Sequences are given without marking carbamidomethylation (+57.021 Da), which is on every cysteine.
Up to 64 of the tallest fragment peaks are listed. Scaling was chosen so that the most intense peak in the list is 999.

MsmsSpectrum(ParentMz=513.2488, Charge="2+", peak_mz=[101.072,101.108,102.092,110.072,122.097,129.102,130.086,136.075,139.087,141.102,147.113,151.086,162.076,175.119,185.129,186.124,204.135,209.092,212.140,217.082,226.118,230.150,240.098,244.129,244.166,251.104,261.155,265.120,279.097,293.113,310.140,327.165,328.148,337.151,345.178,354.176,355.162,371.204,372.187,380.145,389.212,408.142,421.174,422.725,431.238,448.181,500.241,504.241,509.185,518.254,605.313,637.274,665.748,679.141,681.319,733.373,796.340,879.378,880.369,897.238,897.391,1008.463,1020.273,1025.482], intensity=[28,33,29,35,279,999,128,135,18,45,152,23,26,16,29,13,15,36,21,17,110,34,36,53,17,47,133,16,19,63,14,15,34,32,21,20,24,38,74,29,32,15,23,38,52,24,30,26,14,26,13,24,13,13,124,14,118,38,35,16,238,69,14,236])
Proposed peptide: KTDYEQNK [firm]
Mods: none
Molecular formula: C43H68N12O17
Error: +0.5 ppm
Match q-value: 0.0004
Protein: Amphiphysin-like protein (DASC09_002720, A0AAV5QE55)
Neutral mass: 1024.483 Da
Order not shown by the fragments: none
Matched peaks:
mz,ion
101.072,Q immonium
101.108,a1
129.102,y1-H2O
130.086,y1-NH3
136.075,Y immonium
147.113,y1
212.140,b2-H2O
230.150,b2
244.129,y2-NH3
261.155,y2
310.140,b5-H2O++
327.165,b3-H2O
328.148,b3-NH3
345.178,b3
371.204,y3-H2O
372.187,y3-NH3
380.145,int(TDY)
389.212,y3
408.142,int(DYE)
421.174,int(YEQ)
500.241,y4-H2O
504.241,precursor-H2O++
509.185,int(TDYE)
518.254,y4
637.274,b5
681.319,y5
796.340,y6
879.378,b7
880.369,y7-NH3
897.391,y7
1025.482,precursor

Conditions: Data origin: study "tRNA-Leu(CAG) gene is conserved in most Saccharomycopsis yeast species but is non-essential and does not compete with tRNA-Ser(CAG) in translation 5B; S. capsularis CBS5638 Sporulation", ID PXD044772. The sample analysed here came from Saccharomycopsis capsularis. Recorded for this sample: strain: CBS5638; material: cells; treatment: sporulation; time: 24 days; medium: YM agar. Enzyme: trypsin. MS instrument: Q Exactive. The software merged each recognised isotope cluster into one peak at charge 1.